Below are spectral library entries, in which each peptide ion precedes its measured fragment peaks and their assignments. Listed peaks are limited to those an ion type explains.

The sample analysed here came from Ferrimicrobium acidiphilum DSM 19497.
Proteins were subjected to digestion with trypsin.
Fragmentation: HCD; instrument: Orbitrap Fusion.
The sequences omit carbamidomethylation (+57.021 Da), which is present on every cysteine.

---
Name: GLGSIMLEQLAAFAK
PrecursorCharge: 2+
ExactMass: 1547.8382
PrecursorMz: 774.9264
data:
  143.118: 8  # a2
  147.113: 4  # y1
  171.113: 5  # b2
  218.150: 6  # y2
  228.135: 3  # b3
  240.136: 4  # internal LGS-H2O
  258.145: 3  # internal LGS
  287.173: 3  # a4
  297.156: 12  # b4-H2O
  315.167: 13  # b4
  365.219: 11  # y3
  389.185: 2  # internal GSIM
  400.257: 11  # a5
  410.240: 10  # b5-H2O
  428.252: 7  # b5
  436.256: 14  # y4
  507.295: 11  # y5
  531.297: 4  # a6
  541.284: 10  # b6-H2O
  559.292: 3  # b6
  620.377: 10  # y6
  644.382: 3  # a7
  654.365: 5  # b7-H2O
  672.372: 2  # b7
  731.410: 3  # y7-NH3
  748.440: 17  # y7
  765.923: 5  # prec-H2O++
  783.409: 3  # b8-H2O
  859.469: 3  # y8-H2O
  877.481: 48  # y8
  911.463: 2  # b9-H2O
  929.472: 2  # b9
  990.565: 51  # y9
  1042.565: 2  # b10
  1095.587: 2  # b11-H2O
  1113.603: 2  # b11
  1121.605: 100  # y10
  1234.690: 21  # y11
  1321.729: 3  # y12
  1378.746: 14  # y13
Probability correct: 99%

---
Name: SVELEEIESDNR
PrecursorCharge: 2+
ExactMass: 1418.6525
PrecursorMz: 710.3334
data:
  159.113: 56  # a2
  175.119: 3  # y1
  187.108: 44  # b2
  215.139: 11  # internal EL-CO
  225.124: 6  # internal EL-H2O
  229.118: 2  # internal VE
  241.082: 2  # internal EE-H2O
  243.134: 12  # internal EL
  259.093: 7  # internal EE
  272.135: 2  # y2-NH3
  288.156: 1  # a3
  289.162: 29  # y2
  298.140: 4  # b3-H2O
  316.151: 46  # b3
  342.204: 1  # internal VEL
  354.166: 9  # internal ELE-H2O
  372.177: 11  # internal ELE
  401.239: 3  # a4
  404.189: 5  # y3
  411.224: 4  # b4-H2O
  423.188: 1  # y7-NH3++
  429.235: 12  # b4
  445.193: 3  # internal IESD
  474.197: 2  # y4-NH3
  491.222: 32  # y4
  501.220: 6  # internal ELEE
  530.283: 2  # a5
  540.268: 7  # b5-H2O
  558.278: 7  # b5
  602.254: 5  # y5-H2O
  603.243: 3  # y5-NH3
  620.264: 62  # y5
  669.311: 6  # b6-H2O
  687.322: 7  # b6
  715.338: 1  # y6-H2O
  716.320: 2  # y6-NH3
  733.348: 54  # y6
  782.395: 1  # b7-H2O
  800.404: 1  # b7
  844.380: 9  # y7-H2O
  862.391: 77  # y7
  973.424: 11  # y8-H2O
  974.415: 5  # y8-NH3
  991.433: 100  # y8
  1086.500: 2  # y9-H2O
  1087.493: 3  # y9-NH3
  1104.516: 64  # y9
  1215.546: 11  # y10-H2O
  1233.557: 53  # y10
Probability correct: 99%

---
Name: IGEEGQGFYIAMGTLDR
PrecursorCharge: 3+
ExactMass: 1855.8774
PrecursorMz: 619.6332
data:
  175.119: 11  # y1
  185.128: 3  # internal IA
  249.160: 4  # internal YI-CO
  277.154: 3  # internal YI
  290.145: 3  # y2
  346.672: 2  # y6++
  403.229: 8  # y3
  429.199: 3  # b4
  504.278: 16  # y4
  543.288: 8  # y5-H2O
  561.298: 100  # y5
  614.280: 6  # b6
  653.288: 2  # b7-H2O
  654.271: 3  # b7-NH3
  671.301: 5  # b7
  674.328: 7  # y6-H2O
  692.339: 73  # y6
  745.366: 10  # y7-H2O
  763.375: 94  # y7
  790.373: 4  # a8
  800.354: 10  # b8-H2O
  818.366: 33  # b8
  858.452: 3  # y8-H2O
  876.458: 21  # y8
  953.432: 6  # a9
  963.420: 16  # b9-H2O
  981.428: 56  # b9
  1039.515: 8  # y9
  1076.499: 4  # b10-H2O
  1094.511: 16  # b10
  1147.532: 3  # b11-H2O
  1148.537: 4  # b11-H2O isotope
  1165.546: 14  # b11
Probability correct: 99%

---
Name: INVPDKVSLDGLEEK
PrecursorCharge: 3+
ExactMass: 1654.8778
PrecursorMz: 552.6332
data:
  147.114: 5  # y1
  200.140: 5  # a2
  211.108: 9  # b2-NH3
  228.135: 61  # b2
  276.158: 6  # y2
  327.203: 9  # b3
  341.182: 5  # internal PDK
  440.250: 9  # internal VPDK
  527.286: 7  # internal PDKVS
  575.308: 10  # y5
  656.345: 11  # y12-H2O++
  665.352: 100  # y12++
  690.333: 12  # y6
  714.887: 38  # y13++
  771.908: 27  # y14++
  803.418: 12  # y7
  890.449: 26  # y8
  989.518: 15  # y9
  1329.685: 8  # y12
Probability correct: 99%